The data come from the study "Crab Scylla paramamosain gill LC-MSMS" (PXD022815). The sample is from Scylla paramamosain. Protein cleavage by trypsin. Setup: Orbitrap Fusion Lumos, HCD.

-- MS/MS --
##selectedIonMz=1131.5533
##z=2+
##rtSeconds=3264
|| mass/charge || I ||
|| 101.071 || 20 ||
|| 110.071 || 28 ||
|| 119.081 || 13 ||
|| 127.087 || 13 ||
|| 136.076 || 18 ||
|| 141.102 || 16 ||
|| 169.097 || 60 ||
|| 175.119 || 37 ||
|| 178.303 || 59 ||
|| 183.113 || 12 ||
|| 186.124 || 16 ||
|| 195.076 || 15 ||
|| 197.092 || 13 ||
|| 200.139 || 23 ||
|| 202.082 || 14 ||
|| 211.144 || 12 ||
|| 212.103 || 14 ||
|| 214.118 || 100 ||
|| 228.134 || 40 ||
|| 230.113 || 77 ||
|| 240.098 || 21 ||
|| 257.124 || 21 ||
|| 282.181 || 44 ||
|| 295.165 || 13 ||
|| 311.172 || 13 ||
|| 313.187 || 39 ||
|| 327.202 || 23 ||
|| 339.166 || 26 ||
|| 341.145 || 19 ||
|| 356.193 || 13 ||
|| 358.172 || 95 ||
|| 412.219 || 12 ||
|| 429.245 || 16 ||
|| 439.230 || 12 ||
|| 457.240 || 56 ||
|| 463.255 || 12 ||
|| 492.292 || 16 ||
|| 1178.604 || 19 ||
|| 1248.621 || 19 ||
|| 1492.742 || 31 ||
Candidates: {"VNVVQWNEDLYEEQLVER": "60%"}
Measured neutral mass: 2261.092 Da
Assignments: 101.071 [imm Q], 136.076 [imm Y], 175.119 [y1+], 186.124 [a2+], 197.092 [b2-NH3+], 214.118 [b2+], 313.187 [b3+], 327.202 [internal VVQ], 1178.604 [y9+]